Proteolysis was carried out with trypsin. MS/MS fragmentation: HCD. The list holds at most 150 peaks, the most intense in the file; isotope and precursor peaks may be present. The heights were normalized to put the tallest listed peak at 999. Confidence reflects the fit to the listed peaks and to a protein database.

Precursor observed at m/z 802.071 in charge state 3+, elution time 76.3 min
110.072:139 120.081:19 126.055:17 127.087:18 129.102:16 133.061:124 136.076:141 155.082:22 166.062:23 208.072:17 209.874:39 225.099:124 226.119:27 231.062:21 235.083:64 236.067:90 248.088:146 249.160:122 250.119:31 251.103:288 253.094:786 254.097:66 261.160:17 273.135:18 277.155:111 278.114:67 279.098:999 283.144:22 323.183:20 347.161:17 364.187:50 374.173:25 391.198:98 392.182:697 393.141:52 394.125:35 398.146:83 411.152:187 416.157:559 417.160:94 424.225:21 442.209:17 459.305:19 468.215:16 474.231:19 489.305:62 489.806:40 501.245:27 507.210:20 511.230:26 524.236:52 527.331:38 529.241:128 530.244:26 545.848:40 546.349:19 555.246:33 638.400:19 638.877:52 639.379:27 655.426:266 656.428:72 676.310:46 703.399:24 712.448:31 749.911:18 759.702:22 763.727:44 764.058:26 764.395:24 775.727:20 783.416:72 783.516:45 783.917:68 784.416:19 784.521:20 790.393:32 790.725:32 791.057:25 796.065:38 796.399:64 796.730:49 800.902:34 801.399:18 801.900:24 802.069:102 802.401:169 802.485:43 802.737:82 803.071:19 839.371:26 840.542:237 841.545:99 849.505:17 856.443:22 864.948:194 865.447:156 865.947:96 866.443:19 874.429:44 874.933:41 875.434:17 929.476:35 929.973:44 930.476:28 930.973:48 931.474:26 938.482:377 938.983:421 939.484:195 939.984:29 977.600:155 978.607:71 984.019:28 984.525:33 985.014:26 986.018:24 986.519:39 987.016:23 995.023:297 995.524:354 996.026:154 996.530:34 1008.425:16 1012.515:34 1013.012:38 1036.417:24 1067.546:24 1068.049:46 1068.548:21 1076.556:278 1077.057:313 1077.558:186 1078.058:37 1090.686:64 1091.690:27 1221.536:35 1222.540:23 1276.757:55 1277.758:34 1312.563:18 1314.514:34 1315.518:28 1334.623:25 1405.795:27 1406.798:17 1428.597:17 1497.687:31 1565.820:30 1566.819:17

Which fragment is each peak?
mz,ion
459.305,y(4)
655.426,y(6) +PV
783.516,y(7) +K
840.542,y(8) +G
977.600,y(9) +H
489.305,y(9) 2+
1090.686,y(10) +L
545.848,y(10) 2+
1276.757,y(12) +GE
638.877,y(12) 2+
1405.795,y(13) +E
703.399,y(13) 2+
1565.820,y(14) +C(cam)
783.416,y(14) 2+
864.948,y(15) 2+ +Y
938.482,y(16) 2+ +F
995.023,y(17) 2+ +I
1076.556,y(18) 2+ +Y
763.727,y(19) 3+ +H
253.094,b(2) +DH
416.157,b(3) +Y
529.241,b(4) +I
676.310,b(5) +F
839.371,b(6) +Y
1314.514,b(10)
129.102,y(1)-H2O
638.400,y(6)-NH3
929.476,y(16)-H2O 2+
929.973,y(16)-NH3 2+
986.519,y(17)-NH3 2+
1067.546,y(18)-H2O 2+
1068.049,y(18)-NH3 2+
235.083,b(2)-H2O
398.146,b(3)-H2O
511.230,b(4)-H2O
225.099,a(2)
501.245,a(4)
796.065,precursor-H2O 3+
796.399,precursor-NH3 3+
802.069,precursor 3+
249.160,int YI-CO
261.160,int IF
277.155,int YI
323.183,int HGK
424.225,int YIF
110.072,imm. H
120.081,imm. F
136.076,imm. Y
254.097,b(2) iso1
417.160,b(3) iso1
489.806,y(9) 2+ iso1
530.244,b(4) iso1
546.349,y(10) 2+ iso1
639.379,y(12) 2+ iso1
656.428,y(6) iso1
764.058,y(19) 3+ iso1
764.395,y(19) 3+ iso2
783.917,y(14) 2+ iso1
784.416,y(14) 2+ iso2
784.521,y(7) iso1
796.730,precursor-NH3 3+ iso1
802.401,precursor 3+ iso1
802.737,precursor 3+ iso2
803.071,precursor 3+ iso3
841.545,y(8) iso1
865.447,y(15) 2+ iso1
865.947,y(15) 2+ iso2
866.443,y(15) 2+ iso3
930.476,y(16)-NH3 2+ iso1
930.973,y(16)-NH3 2+ iso2
931.474,y(16)-NH3 2+ iso3
938.983,y(16) 2+ iso1
939.484,y(16) 2+ iso2
939.984,y(16) 2+ iso3
978.607,y(9) iso1
987.016,y(17)-NH3 2+ iso1
995.524,y(17) 2+ iso1
996.026,y(17) 2+ iso2
996.530,y(17) 2+ iso3
1068.548,y(18)-NH3 2+ iso1
1077.057,y(18) 2+ iso1
1077.558,y(18) 2+ iso2
1078.058,y(18) 2+ iso3
1091.690,y(10) iso1
1277.758,y(12) iso1
1315.518,b(10) iso1
1406.798,y(13) iso1
1566.819,y(14) iso1

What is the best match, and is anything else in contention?
DHYIFYC(cam)EGELHGKPVRGVK (99%)